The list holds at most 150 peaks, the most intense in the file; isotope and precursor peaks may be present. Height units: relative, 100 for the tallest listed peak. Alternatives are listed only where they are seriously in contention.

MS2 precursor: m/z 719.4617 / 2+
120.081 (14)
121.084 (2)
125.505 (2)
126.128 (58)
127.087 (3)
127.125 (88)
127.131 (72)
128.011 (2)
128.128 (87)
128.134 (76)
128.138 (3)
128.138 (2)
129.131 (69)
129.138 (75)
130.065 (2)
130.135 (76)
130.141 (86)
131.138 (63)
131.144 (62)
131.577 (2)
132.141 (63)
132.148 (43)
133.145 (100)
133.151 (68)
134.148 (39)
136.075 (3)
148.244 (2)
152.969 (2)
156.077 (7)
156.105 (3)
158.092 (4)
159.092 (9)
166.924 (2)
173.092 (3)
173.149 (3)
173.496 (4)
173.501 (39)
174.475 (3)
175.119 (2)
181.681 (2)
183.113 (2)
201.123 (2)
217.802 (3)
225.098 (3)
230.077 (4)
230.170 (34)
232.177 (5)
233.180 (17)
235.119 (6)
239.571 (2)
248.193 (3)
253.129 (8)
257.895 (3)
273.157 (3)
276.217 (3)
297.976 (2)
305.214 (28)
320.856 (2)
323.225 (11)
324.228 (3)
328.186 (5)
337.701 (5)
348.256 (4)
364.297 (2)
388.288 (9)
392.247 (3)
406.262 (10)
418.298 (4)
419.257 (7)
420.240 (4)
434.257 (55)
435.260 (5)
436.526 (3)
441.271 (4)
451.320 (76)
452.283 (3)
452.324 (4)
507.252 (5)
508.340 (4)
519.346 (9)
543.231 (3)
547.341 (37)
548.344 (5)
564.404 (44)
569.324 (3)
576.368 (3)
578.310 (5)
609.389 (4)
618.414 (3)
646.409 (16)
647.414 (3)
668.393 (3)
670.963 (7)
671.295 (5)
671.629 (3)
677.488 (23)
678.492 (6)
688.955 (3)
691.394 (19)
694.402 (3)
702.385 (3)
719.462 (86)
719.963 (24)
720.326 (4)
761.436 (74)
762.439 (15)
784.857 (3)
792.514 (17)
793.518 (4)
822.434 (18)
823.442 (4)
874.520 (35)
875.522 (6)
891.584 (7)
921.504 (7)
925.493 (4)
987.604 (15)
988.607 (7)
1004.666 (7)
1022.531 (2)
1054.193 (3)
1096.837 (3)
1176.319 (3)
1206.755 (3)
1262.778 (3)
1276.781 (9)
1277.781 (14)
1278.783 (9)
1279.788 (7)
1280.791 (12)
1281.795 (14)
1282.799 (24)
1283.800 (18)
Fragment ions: 451.32 [y1 +K[+304.2071]], 564.40 [y2 +I], 677.49 [y3 +I], 792.51 [y4 +D], 891.58 [y5 +V], 1004.67 [y6 +I], 434.26 [b1 +[+304.2071]-E], 547.34 [b2 +I], 646.41 [b3 +V], 761.44 [b4 +D], 874.52 [b5 +I], 987.60 [b6 +I], 406.26 [a1], 519.35 [a2], 618.41 [a3], 719.46 [p(2+)], 328.19 [int(IVD)], 441.27 [int(IVDI)], 305.21 [tag ion], 126.13 [reporter ion], 127.13 [reporter ion], 127.13 [reporter ion], 128.13 [reporter ion], 128.13 [reporter ion], 128.14 [reporter ion], 128.14 [reporter ion], 129.13 [reporter ion], 129.14 [reporter ion], 130.14 [reporter ion], 130.14 [reporter ion], 131.14 [reporter ion], 131.14 [reporter ion], 132.14 [reporter ion], 132.15 [reporter ion], 133.15 [reporter ion], 133.15 [reporter ion], 134.15 [reporter ion], 435.26 [b1 iso1], 452.32 [y1 iso1], 548.34 [b2 iso1], 647.41 [b3 iso1], 678.49 [y3 iso1], 719.96 [p(2+) iso1], 762.44 [b4 iso1], 793.52 [y4 iso1], 875.52 [b5 iso1], 988.61 [b6 iso1]
Top hit: [+304.2071]-EIVDIIK[+304.2071] [high, 98%]
Modifications: a TMTpro tag on the N-terminus and a TMTpro tag on K7; Precursor error: -0.8 ppm; Backbone bonds with an ion: 6 of 6; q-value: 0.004; Species: Rattus norvegicus; Precursor neutral mass: 1436.909 Da; Order taken from the database: none
Looks chimeric with: [+304.2071]-DASLMVTNDGATILK[+304.2071] (3+), giving 578.31 [b3], 691.39 [b4], 822.43 [b5], 921.50 [b6]

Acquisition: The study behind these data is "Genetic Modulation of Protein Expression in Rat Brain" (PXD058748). The sample originates from Rattus norvegicus. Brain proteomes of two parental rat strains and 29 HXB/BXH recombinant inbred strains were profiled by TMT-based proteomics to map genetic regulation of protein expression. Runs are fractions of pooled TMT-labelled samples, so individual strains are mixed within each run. The sample: material: whole brain. Proteolysis was carried out with trypsin. Instrument: Orbitrap Fusion, HCD.